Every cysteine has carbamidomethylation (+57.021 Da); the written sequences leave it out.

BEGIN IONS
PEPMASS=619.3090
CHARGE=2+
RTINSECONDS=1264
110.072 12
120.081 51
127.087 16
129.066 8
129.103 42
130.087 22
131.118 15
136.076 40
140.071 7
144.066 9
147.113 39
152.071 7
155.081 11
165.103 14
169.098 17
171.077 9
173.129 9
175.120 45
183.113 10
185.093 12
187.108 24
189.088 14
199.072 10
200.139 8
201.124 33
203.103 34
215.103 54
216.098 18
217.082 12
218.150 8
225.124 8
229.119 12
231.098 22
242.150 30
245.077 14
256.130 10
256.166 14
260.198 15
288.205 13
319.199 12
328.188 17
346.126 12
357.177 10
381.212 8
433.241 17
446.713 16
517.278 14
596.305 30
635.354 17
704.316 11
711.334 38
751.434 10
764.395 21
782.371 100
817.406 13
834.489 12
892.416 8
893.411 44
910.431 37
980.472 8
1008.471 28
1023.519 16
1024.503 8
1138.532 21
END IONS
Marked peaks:
147.113,y(1)
218.150,y(2)
319.199,y(3)
433.241,y(4)
596.305,y(5)
711.334,y(6)
782.371,y(7)
910.431,y(8)
1023.519,y(9)
1138.532,y(10)
215.103,b(2)
328.188,b(3)
129.103,y(1)-H2O
130.087,y(1)-NH3
200.139,y(2)-H2O
201.124,y(2)-NH3
892.416,y(8)-H2O
893.411,y(8)-NH3
446.713,y(8)-H2O^2
187.108,a(2)
216.098,int(NT)
229.119,int(DL)
242.150,int(LQ)
357.177,int(DLQ)
136.076,immonium Y
Potential peptides:
  VDLQADYNTAK	0.99
Mods: none; Calculated mass: 1236.5986 Da; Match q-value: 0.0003; Protein: Inhibitor of nuclear factor kappa-B kinase subunit epsilon (IKBKE, Q14164); Observed mass: 1236.603 Da; Residues the ladder does not order: none

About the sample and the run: Species: Homo sapiens. Sample details: strain: BT-549; material: cells; genotype: Flag-STING expression; treatment: anti-Flag immunoprecipitation. Protease: trypsin. Data were collected with HCD fragmentation on LTQ Orbitrap Elite.